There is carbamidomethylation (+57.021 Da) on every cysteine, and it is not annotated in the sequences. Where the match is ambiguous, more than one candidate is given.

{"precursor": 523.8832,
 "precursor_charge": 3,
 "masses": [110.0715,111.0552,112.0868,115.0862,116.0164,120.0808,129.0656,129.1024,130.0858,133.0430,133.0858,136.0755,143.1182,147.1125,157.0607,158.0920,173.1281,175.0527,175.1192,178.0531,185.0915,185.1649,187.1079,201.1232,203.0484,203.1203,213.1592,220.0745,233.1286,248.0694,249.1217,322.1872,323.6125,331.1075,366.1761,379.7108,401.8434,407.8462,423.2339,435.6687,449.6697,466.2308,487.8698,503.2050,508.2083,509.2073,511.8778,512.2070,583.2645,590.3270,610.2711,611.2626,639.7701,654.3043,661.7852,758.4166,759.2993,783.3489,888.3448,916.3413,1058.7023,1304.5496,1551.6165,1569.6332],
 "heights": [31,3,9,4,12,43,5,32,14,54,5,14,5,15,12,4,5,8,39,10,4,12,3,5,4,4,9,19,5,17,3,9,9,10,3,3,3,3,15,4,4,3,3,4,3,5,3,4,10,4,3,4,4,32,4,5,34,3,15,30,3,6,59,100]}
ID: CSTSSLLEACTFR + a calcium ion in place of two protons (+37.947 Da) (site open), probability 0.90
Source protein: Serotransferrin (TF, P02787)
Position in protein: 684-696
Organism: Homo sapiens
Observed mass: 1568.628 Da
Identified fragments:
112.0868,immonium R-NH3
120.0808,immonium F
133.0430,a1
158.0920,y1-NH3
175.1192,y1
220.0745,a2
248.0694,b2
322.1872,y2
331.1075,b3-H2O
407.8462,y10 3+
423.2339,y3
583.2645,y4
611.2626,y10 2+
654.3043,y5
661.7852,y11 2+
888.3448,a8
916.3413,b8
1304.5496,y11-H2O
1569.6332,parent

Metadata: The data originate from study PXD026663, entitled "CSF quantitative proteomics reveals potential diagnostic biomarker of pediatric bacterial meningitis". Sample organism: Homo sapiens. Recorded for this sample: material: cerebrospinal fluid. The proteins were cleaved with trypsin. Tandem mass spectra were obtained on Q Exactive. Fragment m/z values are singly charged equivalents where a charge could be assigned, and as recorded otherwise.